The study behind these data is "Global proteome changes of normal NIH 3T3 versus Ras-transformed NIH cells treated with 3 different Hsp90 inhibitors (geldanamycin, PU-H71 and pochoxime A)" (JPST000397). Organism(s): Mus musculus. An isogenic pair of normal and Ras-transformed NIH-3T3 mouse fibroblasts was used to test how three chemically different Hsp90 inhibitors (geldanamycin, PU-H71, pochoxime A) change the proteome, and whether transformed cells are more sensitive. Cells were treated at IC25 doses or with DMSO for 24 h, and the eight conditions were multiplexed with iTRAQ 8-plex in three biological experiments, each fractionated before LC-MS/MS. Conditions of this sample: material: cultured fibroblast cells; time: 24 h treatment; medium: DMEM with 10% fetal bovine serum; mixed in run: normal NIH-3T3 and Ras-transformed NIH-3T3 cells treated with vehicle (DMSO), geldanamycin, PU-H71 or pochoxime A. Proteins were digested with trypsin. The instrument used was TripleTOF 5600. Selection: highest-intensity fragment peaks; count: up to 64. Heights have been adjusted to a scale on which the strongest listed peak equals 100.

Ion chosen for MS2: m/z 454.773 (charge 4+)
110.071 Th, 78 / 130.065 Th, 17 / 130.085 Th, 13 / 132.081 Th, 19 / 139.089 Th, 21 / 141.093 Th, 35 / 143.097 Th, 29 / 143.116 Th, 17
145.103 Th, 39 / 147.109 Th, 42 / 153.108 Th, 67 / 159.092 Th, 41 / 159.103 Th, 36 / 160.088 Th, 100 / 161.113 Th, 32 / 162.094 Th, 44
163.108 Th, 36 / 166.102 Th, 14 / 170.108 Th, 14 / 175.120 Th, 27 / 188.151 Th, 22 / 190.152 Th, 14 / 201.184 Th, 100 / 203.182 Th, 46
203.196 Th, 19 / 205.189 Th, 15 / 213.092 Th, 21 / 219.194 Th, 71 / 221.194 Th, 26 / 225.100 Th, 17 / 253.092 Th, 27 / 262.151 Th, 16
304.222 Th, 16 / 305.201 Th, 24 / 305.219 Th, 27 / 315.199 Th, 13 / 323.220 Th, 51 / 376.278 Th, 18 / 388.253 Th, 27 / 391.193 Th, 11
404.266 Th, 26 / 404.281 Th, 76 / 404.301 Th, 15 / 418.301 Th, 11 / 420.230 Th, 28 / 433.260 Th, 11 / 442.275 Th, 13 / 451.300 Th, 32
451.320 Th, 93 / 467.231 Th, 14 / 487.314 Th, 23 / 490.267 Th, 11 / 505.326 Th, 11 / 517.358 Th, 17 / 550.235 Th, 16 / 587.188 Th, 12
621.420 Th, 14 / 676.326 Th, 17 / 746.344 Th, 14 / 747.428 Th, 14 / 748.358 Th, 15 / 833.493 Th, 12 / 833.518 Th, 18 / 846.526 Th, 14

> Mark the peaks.
110.071 -> imm(H) | 404.281 -> b_1 | 451.320 -> y_1 | 517.358 -> b_2 | 621.420 -> y_3 | 833.493 -> y_5 | 846.526 -> b_5

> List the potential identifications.
  [+304.2054]-VLTLDHPDAVK[+304.2054] [98%]

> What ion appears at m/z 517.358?
m/z 517.358 is assigned as b_2, that is, the first 2 residues (VL), charge 1+.

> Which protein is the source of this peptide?
Geranylgeranyl pyrophosphate synthase (Ggps1, Q9WTN0), residues 103 to 113.

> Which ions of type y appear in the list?
y1, y3 and y5.

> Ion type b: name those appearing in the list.
b1, b2 and b5.